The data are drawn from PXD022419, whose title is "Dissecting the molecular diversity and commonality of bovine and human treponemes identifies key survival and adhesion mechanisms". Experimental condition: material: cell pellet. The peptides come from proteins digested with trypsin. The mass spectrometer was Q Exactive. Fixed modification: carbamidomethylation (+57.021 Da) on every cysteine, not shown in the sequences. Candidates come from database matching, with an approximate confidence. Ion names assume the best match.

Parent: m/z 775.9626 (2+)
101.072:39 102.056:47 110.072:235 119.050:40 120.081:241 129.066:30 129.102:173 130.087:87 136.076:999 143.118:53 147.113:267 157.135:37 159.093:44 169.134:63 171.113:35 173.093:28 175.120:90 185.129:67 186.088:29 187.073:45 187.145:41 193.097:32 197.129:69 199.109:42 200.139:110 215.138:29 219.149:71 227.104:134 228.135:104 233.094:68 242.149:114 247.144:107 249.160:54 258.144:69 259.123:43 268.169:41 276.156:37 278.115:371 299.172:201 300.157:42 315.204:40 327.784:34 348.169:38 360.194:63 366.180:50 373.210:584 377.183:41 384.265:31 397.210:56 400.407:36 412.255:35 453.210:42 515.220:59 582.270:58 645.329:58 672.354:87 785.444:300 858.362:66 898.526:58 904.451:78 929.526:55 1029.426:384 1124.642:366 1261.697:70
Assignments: Q immonium (101.072), E immonium (102.056), y1-18 (129.102), y1-17 (130.087), y1 (147.113), a2 (157.135), b2 (185.129), y2-18 (258.144), y2 (276.156), b3 (299.172), a4 (384.265), b4 (412.255), y7 (785.444), y8 (898.526)
Best candidate: LANILQIPVAEIEK (99%)
Chemical formula: C71H123N17O21; Monoisotopic mass: 1549.9079 Da; Explained intensity: 20%; Cleavages seen: 7 of 13; From protein: Penicillin-binding protein 2 (HMPREF9195_02178, A0AA87NNA6); Residues: 100-113; Stretches of unproven order: L1-A2, L5-Q6, P8-I12
Likely also present: DIHSFEENGIYLTMGELPEK, 3+, precursor 774.71. Ions: b3 (366.180), y3 (373.210), b4 (453.210), y6 (672.354), b7 (858.362), y8 (904.451), b9 (1029.426)